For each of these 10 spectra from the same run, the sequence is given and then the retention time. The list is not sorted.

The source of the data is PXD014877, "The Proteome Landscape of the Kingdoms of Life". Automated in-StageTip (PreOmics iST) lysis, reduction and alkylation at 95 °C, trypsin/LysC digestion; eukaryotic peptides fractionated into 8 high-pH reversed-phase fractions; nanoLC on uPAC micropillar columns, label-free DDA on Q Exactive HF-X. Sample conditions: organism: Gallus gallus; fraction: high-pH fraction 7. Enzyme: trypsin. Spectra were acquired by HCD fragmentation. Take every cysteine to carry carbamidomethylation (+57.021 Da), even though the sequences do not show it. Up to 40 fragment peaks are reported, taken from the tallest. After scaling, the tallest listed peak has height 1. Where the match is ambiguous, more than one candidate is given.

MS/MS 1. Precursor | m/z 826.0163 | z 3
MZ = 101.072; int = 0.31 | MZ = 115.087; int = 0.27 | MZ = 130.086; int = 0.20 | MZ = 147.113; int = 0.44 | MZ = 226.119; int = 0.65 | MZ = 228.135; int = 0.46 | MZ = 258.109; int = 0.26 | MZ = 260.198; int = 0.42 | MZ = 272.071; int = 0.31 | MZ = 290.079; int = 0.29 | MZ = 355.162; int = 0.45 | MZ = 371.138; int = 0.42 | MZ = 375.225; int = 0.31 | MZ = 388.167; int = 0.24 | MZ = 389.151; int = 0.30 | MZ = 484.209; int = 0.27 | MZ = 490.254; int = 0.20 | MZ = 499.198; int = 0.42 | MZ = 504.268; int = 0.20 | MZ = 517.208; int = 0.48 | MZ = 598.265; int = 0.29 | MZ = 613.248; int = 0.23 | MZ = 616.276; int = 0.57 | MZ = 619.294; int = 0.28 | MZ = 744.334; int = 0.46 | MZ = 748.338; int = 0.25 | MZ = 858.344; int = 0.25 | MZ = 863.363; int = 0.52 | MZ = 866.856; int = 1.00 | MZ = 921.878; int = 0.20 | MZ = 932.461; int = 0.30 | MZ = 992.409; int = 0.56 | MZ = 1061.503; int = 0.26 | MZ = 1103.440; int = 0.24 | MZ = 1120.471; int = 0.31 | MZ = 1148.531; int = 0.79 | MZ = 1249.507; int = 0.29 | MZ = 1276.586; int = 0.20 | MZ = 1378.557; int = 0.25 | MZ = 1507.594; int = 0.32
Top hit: ECVQVQPQEEEQEDEEDDIK (0.99)
Fragment annotation: 147.113 y1, 260.198 y2, 375.225 y3, 490.254 y4, 619.294 y5, 748.338 y6, 863.363 y7, 992.409 y8, 1120.471 y9, 1249.507 y10, 1378.557 y11, 1507.594 y12, 866.856 y14++, 290.079 b2, 389.151 b3, 517.208 b4, 616.276 b5, 744.334 b6, 130.086 y1-NH3, 1103.440 y9-NH3, 858.344 y14-NH3++, 921.878 y15-H2O++, 272.071 b2-H2O, 371.138 b3-H2O, 499.198 b4-H2O, 598.265 b5-H2O, 226.119 QP internal, 228.135 VQ internal, 258.109 QE internal, 355.162 PQE internal, 388.167 CVQ internal, 484.209 PQEE internal, 613.248 PQEEE internal, 101.072 imm(Q)
RT (min): 73.4

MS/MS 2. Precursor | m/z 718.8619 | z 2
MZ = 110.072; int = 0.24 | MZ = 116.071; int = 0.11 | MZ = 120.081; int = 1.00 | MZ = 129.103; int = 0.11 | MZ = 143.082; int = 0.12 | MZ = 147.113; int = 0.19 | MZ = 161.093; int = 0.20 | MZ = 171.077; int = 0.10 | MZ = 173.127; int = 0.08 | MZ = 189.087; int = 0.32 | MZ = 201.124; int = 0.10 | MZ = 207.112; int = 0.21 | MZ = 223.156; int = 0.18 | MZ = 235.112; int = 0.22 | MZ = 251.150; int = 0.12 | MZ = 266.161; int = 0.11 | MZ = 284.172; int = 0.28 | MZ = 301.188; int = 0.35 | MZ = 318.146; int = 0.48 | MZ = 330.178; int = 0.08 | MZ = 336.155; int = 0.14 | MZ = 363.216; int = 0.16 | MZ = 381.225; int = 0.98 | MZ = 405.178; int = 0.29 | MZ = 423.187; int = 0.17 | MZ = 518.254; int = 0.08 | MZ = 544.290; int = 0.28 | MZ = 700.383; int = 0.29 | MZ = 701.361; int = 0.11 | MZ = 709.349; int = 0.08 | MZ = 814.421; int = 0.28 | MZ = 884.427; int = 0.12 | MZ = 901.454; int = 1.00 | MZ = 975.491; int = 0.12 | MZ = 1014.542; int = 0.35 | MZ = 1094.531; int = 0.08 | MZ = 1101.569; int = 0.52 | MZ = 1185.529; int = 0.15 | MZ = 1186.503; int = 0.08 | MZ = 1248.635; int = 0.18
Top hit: STFSLSNGVYPHK (0.99)
Fragment annotation: 147.113 y1, 284.172 y2, 381.225 y3, 544.290 y4, 700.383 y6, 814.421 y7, 901.454 y8, 1014.542 y9, 1101.569 y10, 1248.635 y11, 189.087 b2, 336.155 b3, 423.187 b4, 129.103 y1-H2O, 266.161 y2-H2O, 363.216 y3-H2O, 884.427 y8-NH3, 171.077 b2-H2O, 318.146 b3-H2O, 405.178 b4-H2O, 161.093 a2, 173.127 SL-CO internal, 201.124 SL internal, 110.072 imm(H), 120.081 imm(F)
RT (min): 89.5

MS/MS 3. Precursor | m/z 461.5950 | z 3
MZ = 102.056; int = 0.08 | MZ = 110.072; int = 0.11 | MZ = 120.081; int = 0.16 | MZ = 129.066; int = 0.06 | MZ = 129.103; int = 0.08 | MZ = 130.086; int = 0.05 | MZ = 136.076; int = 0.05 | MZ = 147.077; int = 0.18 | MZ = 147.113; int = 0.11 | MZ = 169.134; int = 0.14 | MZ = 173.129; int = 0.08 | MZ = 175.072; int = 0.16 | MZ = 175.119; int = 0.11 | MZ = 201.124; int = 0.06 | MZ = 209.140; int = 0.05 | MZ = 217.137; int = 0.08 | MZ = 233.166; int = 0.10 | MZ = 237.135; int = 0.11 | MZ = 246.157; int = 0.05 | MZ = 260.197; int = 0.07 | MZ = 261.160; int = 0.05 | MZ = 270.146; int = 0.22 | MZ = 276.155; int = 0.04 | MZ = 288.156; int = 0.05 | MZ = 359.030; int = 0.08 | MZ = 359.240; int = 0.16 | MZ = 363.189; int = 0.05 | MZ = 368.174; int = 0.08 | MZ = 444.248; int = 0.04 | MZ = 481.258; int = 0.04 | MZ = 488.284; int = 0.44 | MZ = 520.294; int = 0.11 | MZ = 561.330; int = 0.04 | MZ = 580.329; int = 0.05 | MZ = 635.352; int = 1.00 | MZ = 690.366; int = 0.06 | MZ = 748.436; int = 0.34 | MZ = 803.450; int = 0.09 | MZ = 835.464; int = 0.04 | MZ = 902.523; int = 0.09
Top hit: LMVHVIEATELK (0.99)
Fragment annotation: 147.113 y1, 260.197 y2, 561.330 y5, 690.366 y6, 803.450 y7, 902.523 y8, 520.294 y9++, 635.352 y11++, 481.258 b4, 580.329 b5, 129.103 y1-H2O, 130.086 y1-NH3, 237.135 y4-NH3++, 217.137 a2, 368.174 MVH internal, 102.056 imm(E), 110.072 imm(H)
RT (min): 114.2

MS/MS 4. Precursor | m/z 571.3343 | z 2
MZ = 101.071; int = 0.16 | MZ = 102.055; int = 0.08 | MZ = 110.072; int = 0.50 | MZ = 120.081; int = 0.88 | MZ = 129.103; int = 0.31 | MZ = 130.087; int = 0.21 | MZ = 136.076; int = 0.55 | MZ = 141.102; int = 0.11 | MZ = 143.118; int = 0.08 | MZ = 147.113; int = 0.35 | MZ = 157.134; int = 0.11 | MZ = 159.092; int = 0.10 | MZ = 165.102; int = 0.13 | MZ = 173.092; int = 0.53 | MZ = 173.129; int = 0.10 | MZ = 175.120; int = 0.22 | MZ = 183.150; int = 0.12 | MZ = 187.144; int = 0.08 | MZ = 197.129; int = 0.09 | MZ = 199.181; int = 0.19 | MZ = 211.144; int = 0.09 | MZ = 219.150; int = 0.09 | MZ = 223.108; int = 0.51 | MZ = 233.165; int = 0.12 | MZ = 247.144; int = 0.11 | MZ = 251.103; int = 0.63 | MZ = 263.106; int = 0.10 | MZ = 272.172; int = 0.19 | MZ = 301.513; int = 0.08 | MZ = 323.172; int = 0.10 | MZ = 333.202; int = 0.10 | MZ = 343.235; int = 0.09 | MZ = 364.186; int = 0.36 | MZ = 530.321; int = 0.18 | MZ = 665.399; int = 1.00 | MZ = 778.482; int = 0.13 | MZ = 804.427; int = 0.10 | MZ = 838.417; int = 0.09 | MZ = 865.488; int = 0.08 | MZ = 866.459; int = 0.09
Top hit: SYLLPPQPVK (0.99)
Fragment annotation: 147.113 y1, 343.235 y3, 665.399 y6, 333.202 y6++, 778.482 y7, 251.103 b2, 364.186 b3, 129.103 y1-H2O, 130.087 y1-NH3, 223.108 a2, 183.150 LP-CO internal, 197.129 PV internal, 211.144 LP internal, 323.172 PPQ internal, 101.071 imm(Q), 136.076 imm(Y)
RT (min): 103.8

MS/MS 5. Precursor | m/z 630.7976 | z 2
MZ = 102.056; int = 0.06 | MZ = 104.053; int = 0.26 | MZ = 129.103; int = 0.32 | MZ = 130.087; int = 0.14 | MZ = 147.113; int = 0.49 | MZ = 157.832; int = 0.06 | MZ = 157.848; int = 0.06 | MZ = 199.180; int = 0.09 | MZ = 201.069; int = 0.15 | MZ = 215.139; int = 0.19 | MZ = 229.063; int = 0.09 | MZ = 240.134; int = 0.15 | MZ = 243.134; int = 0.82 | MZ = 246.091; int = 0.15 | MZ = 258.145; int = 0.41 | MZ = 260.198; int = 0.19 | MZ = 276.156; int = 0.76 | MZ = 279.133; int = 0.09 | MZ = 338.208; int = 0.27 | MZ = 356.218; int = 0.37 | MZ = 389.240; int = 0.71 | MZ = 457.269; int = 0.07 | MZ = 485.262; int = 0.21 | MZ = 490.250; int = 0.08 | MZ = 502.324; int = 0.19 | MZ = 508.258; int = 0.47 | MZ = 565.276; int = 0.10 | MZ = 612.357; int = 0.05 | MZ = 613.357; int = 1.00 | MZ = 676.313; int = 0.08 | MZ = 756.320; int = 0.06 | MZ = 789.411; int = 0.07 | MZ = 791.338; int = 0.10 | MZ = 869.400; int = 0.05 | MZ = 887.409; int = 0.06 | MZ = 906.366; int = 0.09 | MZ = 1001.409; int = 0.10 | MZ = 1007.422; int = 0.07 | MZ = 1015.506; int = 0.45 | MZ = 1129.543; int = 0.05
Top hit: MNPEERDELK (0.99)
Fragment annotation: 147.113 y1, 260.198 y2, 389.240 y3, 789.411 y6, 1015.506 y8, 508.258 y8++, 1129.543 y9, 565.276 y9++, 246.091 b2, 1001.409 b8, 129.103 y1-H2O, 130.087 y1-NH3, 229.063 b2-NH3, 756.320 PEERDE internal, 102.056 imm(E), 104.053 imm(M)
Probable co-eluting peptide: QLHQSCQTDDGEDDLK (3+), giving 490.250 y4, 676.313 y6, 791.338 y7, 906.366 y8, 1007.422 y9
RT (min): 38.1

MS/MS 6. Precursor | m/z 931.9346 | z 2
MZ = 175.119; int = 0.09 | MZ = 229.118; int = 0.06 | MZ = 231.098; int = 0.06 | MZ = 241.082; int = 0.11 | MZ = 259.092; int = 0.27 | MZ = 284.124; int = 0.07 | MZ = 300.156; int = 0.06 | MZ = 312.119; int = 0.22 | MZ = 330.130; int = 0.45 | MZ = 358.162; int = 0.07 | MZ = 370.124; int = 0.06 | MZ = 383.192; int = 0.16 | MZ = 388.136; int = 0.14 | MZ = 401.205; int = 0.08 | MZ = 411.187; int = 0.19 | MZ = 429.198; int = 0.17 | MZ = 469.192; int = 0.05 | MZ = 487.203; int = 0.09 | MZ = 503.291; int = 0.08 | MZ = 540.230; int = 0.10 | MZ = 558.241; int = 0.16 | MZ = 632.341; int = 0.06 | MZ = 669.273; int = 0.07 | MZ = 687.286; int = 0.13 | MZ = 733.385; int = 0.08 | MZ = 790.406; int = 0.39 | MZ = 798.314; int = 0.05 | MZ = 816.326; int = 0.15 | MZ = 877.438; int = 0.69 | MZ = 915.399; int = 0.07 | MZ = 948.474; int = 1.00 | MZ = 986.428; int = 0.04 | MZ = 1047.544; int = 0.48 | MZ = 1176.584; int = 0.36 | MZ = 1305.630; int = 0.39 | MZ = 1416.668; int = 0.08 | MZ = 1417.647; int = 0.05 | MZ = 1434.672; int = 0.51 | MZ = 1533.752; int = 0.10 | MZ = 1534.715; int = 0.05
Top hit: EEAVEEEVASGTENTLR (0.99)
Fragment annotation: 175.119 y1, 503.291 y4, 632.341 y5, 733.385 y6, 790.406 y7, 877.438 y8, 948.474 y9, 1047.544 y10, 1176.584 y11, 1305.630 y12, 1434.672 y13, 1533.752 y14, 259.092 b2, 330.130 b3, 429.198 b4, 558.241 b5, 687.286 b6, 816.326 b7, 915.399 b8, 986.428 b9, 1416.668 y13-H2O, 1417.647 y13-NH3, 241.082 b2-H2O, 312.119 b3-H2O, 411.187 b4-H2O, 540.230 b5-H2O, 669.273 b6-H2O, 798.314 b7-H2O, 231.098 a2, 401.205 a4, 229.118 VE internal, 300.156 EAV internal, 358.162 VEE internal, 370.124 EEE-H2O internal, 388.136 EEE internal, 487.203 VEEE internal
RT (min): 97.2

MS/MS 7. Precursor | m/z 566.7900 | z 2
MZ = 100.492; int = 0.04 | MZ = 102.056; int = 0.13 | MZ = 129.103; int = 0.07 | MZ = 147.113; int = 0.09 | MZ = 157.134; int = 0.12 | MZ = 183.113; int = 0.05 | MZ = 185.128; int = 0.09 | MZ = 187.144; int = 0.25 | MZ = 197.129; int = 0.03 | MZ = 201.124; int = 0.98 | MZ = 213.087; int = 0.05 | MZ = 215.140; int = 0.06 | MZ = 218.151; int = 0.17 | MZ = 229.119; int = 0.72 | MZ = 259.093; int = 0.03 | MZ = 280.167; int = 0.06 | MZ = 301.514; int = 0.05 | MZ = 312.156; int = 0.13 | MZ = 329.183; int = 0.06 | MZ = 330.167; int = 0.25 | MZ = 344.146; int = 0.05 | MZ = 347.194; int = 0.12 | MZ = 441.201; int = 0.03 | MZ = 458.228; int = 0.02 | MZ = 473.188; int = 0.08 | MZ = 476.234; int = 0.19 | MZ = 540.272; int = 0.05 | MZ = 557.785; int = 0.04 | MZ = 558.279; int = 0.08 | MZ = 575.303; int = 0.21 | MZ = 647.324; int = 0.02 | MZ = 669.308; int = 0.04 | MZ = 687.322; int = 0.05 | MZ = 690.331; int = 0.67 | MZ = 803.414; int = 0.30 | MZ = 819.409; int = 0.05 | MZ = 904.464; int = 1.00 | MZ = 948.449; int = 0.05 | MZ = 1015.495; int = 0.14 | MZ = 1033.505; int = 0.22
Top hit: VETIDVEEAK (0.99)
Fragment annotation: 147.113 y1, 218.151 y2, 347.194 y3, 476.234 y4, 575.303 y5, 690.331 y6, 803.414 y7, 904.464 y8, 1033.505 y9, 229.119 b2, 330.167 b3, 558.279 b5, 129.103 y1-H2O, 329.183 y3-H2O, 458.228 y4-H2O, 1015.495 y9-H2O, 312.156 b3-H2O, 540.272 b5-H2O, 201.124 a2, 557.785 prec-H2O++, 187.144 TI-CO internal, 197.129 TI-H2O internal, 215.140 TI internal, 259.093 EE internal, 344.146 DVE internal, 473.188 DVEE internal, 102.056 imm(E)
RT (min): 65.8

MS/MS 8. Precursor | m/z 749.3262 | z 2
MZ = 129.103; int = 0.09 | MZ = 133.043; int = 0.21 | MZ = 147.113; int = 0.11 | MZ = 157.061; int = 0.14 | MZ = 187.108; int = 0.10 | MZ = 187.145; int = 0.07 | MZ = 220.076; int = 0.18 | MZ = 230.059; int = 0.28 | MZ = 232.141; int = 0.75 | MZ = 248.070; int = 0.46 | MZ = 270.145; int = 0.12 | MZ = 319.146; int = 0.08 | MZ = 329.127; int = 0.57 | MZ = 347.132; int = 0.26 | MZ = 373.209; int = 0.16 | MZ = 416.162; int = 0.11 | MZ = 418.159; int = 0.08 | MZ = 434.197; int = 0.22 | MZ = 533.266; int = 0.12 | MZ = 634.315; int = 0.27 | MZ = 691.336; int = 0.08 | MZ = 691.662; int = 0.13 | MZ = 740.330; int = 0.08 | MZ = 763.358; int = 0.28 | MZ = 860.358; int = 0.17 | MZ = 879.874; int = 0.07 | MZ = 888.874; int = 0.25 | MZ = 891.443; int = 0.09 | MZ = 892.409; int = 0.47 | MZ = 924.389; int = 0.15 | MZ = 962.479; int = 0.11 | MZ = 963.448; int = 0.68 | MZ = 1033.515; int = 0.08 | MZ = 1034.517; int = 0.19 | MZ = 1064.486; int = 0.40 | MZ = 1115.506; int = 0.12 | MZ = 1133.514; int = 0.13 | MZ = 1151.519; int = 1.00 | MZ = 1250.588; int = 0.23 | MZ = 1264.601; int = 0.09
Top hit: CSVSTAEETVSDGR (0.99)
Fragment annotation: 232.141 y2, 434.197 y4, 533.266 y5, 634.315 y6, 763.358 y7, 892.409 y8, 963.448 y9, 1064.486 y10, 1151.519 y11, 1250.588 y12, 248.070 b2, 1133.514 y11-H2O, 230.059 b2-H2O, 329.127 b3-H2O, 416.162 b4-H2O, 133.043 a1, 220.076 a2, 319.146 a3, 740.330 prec-H2O++, 187.108 SV internal
RT (min): 49.5

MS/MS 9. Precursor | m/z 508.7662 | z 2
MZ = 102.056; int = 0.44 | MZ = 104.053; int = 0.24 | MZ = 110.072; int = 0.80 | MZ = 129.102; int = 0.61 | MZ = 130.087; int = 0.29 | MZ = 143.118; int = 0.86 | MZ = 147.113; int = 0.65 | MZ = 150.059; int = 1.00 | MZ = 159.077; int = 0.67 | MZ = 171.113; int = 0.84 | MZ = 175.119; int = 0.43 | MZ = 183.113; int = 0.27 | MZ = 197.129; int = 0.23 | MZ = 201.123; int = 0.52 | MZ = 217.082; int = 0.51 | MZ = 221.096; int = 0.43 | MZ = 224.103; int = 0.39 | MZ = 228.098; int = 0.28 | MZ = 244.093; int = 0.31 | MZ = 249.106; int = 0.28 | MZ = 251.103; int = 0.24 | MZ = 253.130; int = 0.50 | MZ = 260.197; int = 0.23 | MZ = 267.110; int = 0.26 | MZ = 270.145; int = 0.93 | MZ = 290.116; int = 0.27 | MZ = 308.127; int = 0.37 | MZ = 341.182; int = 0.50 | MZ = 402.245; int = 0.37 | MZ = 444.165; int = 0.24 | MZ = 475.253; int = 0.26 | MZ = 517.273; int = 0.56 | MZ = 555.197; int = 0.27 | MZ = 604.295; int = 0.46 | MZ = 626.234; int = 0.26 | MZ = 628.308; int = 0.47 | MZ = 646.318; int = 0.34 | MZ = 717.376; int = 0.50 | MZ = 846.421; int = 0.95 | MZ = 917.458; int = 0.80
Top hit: VAEIEQAEK (0.99)
Fragment annotation: 147.113 y1, 475.253 y4, 604.295 y5, 717.376 y6, 846.421 y7, 917.458 y8, 171.113 b2, 129.102 y1-H2O, 130.087 y1-NH3, 143.118 a2, 102.056 imm(E)
RT (min): 39.5

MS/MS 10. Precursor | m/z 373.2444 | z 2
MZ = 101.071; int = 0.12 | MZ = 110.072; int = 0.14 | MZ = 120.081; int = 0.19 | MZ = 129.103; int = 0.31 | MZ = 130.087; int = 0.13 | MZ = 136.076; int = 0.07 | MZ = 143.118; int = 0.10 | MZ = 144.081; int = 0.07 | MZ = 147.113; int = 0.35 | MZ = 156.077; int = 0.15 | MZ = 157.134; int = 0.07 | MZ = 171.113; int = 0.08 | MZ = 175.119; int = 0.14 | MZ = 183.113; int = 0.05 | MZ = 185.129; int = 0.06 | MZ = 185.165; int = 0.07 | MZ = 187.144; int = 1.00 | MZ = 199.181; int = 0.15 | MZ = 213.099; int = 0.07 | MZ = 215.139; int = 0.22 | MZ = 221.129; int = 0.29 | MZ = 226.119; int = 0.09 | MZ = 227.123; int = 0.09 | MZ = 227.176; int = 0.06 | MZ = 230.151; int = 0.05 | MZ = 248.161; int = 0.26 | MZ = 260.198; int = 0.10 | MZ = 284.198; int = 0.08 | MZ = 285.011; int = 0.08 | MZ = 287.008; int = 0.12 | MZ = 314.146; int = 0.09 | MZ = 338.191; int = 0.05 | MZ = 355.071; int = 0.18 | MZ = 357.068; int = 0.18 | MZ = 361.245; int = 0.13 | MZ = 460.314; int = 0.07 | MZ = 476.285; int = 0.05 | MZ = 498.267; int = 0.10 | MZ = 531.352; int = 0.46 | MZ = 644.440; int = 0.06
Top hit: TLAVITK (0.90)
Fragment annotation: 147.113 y1, 248.161 y2, 361.245 y3, 460.314 y4, 531.352 y5, 644.440 y6, 215.139 b2, 129.103 y1-H2O, 130.087 y1-NH3, 230.151 y2-H2O, 187.144 a2, 143.118 AV-CO internal, 157.134 LA-CO internal, 171.113 AV internal, 185.129 LA internal, 284.198 LAV internal
RT (min): 63.4